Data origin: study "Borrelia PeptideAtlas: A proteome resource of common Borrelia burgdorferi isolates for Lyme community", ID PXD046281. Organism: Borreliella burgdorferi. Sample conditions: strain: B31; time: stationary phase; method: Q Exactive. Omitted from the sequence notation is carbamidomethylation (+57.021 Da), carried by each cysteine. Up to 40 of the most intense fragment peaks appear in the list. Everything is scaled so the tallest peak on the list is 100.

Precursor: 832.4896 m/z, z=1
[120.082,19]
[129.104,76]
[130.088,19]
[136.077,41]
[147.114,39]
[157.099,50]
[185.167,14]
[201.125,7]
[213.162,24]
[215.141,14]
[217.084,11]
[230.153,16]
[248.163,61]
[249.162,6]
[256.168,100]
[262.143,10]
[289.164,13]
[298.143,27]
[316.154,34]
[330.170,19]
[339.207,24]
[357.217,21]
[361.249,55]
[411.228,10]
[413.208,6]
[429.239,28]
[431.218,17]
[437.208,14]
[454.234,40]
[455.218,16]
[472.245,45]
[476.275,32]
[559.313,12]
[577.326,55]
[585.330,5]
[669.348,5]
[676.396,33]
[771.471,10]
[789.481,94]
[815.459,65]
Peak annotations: 147.114 = y1 +K; 248.163 = y2 +T; 361.249 = y3 +I; 476.275 = y4 +N(deam); 577.326 = y5 +T; 676.396 = y6 +V; 157.099 = b2 +GV; 256.168 = b3 +V; 357.217 = b4 +T; 472.245 = b5 +N(deam); 585.330 = b6 +I; 230.153 = y2-H2O; 559.313 = y5-H2O; 339.207 = b4-H2O; 454.234 = b5-H2O; 455.218 = b5-NH3; 669.348 = b7-NH3; 129.104 = a2; 815.459 = p-NH3; 201.125 = internal VT; 215.141 = internal IT; 217.084 = internal TN(deam); 298.143 = internal VTN(deam)-H2O; 316.154 = internal VTN(deam); 330.170 = internal TN(deam)I; 429.239 = internal VTN(deam)I; 431.218 = internal TN(deam)IT; 249.162 = y2 13C
Best match: GVVTN(deam)ITK - 99%
Modified residues: deamidation on N5
Elemental formula: C36H65N9O13
Calculated monoisotopic mass: 831.4702 Da
Error: +14.6 ppm
Cleavages seen: 6 of 7
Order not fixed by the main ion series: G1-V2